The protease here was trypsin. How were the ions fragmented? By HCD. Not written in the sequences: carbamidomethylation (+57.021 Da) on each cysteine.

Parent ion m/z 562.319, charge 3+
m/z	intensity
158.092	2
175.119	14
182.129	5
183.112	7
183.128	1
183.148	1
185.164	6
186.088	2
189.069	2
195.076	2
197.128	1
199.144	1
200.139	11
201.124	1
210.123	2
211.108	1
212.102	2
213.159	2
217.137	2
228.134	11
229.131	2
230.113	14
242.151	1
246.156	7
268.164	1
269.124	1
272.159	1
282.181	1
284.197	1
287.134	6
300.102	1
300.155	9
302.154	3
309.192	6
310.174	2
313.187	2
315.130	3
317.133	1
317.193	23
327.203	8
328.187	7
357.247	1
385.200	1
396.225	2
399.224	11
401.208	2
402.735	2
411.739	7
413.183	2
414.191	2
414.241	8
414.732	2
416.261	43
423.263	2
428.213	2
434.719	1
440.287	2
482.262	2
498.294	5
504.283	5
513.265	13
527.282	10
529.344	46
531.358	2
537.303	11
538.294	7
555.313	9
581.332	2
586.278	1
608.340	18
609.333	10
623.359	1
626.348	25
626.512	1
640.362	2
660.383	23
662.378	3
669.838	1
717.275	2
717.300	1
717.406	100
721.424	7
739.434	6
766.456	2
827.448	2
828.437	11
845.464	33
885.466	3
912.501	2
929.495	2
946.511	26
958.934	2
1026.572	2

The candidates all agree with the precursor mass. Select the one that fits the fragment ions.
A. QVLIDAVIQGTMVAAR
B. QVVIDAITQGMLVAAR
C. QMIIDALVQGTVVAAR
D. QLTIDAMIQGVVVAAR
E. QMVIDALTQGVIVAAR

Best fit: B

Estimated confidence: firm, 99%
Fragment matches:
175.119  y1
246.156  y2
317.193  y3
416.261  y4
529.344  y5
660.383  y6
717.406  y7
845.464  y8
946.511  y9
228.134  b2
327.203  b3
440.287  b4
555.313  b5
626.348  b6
739.434  b7
158.092  y1-NH3
229.131  y2-NH3
828.437  y8-NH3
210.123  b2-H2O
211.108  b2-NH3
309.192  b3-H2O
310.174  b3-NH3
423.263  b4-NH3
537.303  b5-H2O
608.340  b6-H2O
721.424  b7-H2O
200.139  a2
185.164  VI-CO internal
186.088  QG internal
189.069  GM internal
199.144  VV internal
212.102  TQ-H2O internal
213.159  VI internal
230.113  TQ internal
242.151  VAA internal
269.124  TQG-H2O internal
284.197  LVA internal
287.134  TQG internal
300.155  IDA internal
302.154  GML internal
328.187  VID internal
399.224  VIDA internal